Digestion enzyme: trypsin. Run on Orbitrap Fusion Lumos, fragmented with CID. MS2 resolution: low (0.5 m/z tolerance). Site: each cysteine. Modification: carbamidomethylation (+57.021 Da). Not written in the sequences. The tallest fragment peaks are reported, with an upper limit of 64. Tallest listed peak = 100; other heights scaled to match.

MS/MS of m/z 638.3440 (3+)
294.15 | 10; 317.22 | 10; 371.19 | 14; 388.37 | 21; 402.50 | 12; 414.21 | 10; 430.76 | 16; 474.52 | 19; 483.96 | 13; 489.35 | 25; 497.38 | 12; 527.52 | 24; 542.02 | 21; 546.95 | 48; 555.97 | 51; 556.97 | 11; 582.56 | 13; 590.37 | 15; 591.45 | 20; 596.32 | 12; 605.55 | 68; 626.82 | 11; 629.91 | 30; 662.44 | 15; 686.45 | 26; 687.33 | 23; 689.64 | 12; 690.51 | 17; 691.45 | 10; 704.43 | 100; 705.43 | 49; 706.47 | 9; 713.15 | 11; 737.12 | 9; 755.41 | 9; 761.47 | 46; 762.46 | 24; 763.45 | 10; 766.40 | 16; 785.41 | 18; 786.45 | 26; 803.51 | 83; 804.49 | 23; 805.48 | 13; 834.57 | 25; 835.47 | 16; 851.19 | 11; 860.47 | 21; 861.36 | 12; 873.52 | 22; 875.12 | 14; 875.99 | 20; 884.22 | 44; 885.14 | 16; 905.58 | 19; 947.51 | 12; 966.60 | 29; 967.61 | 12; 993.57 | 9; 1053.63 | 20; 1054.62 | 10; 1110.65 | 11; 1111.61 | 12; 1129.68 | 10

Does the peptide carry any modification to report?
No.

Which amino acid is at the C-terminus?
Lysine, symbol K.

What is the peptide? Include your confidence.
AEHPGAVVVSYVNTTAAVK (confidence 99%)

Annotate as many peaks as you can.
y3 317.22, y4 388.37, y5 489.35, y6 590.37, y7 704.43, y8 803.51, y8 2+ 402.50, y9 966.60, y9 2+ 483.96, y10 1053.63, y10 2+ 527.52, b8 761.47, b9 860.47, b9 2+ 430.76, b10 947.51, b10 2+ 474.52, b11 1110.65, b11 2+ 555.97, b12 2+ 605.55, b14 2+ 713.15, b17 2+ 834.57, b18 2+ 884.22, y7-H2O 686.45, y8-NH3 786.45, b11-H2O 2+ 546.95, b18-H2O 2+ 875.12, b7 or b13 2+ 662.44, y7 isotope 705.43, b8 isotope 762.46, y8 isotope 804.49, b9 isotope 861.36, y9 isotope 967.61, y10 isotope 1054.62

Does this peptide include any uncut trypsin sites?
No.

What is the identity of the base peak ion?
The m/z 704.43 peak is y7, meaning the last 7 residues (NTTAAVK), charge 1+.